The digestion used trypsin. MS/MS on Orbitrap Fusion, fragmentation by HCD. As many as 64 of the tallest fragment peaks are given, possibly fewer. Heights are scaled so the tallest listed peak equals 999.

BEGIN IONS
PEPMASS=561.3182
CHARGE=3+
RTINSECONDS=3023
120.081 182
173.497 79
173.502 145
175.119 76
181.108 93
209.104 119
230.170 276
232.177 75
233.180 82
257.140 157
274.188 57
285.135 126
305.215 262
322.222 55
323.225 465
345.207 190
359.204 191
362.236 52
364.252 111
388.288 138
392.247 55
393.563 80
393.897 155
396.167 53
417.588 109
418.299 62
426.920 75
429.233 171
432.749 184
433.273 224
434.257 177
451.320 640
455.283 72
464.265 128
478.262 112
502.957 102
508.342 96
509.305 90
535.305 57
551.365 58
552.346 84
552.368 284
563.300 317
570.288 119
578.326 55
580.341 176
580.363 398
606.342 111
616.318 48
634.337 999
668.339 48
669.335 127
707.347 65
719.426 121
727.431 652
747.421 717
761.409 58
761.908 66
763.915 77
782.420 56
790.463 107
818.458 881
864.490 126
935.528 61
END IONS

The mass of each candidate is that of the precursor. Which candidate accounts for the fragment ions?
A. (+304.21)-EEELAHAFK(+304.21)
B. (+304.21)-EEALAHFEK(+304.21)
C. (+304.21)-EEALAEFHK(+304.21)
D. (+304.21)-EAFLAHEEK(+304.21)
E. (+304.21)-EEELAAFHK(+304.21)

B fits best. b and y ions matched to peaks: 4 for A, 13 for B, 10 for C, 4 for D and 4 for E.

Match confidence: 0.99
Identified fragments: 634.337: b3 | 818.458: b5 | 747.421: b4 | 727.431: y3 | 451.320: y1 | 580.363: y2 | 563.300: b2 | 305.215: intact tag | 432.749: y4²⁺ | 120.081: F immonium | 434.257: b1 | 257.140: HF-CO internal | 285.135: HF internal | 864.490: y4 | 719.426: a4 | 209.104: AH internal | 478.262: b6²⁺ | 606.342: a3 | 790.463: a5 | 181.108: AH-CO internal | 935.528: y5 | 535.305: a2 | 616.318: b8²⁺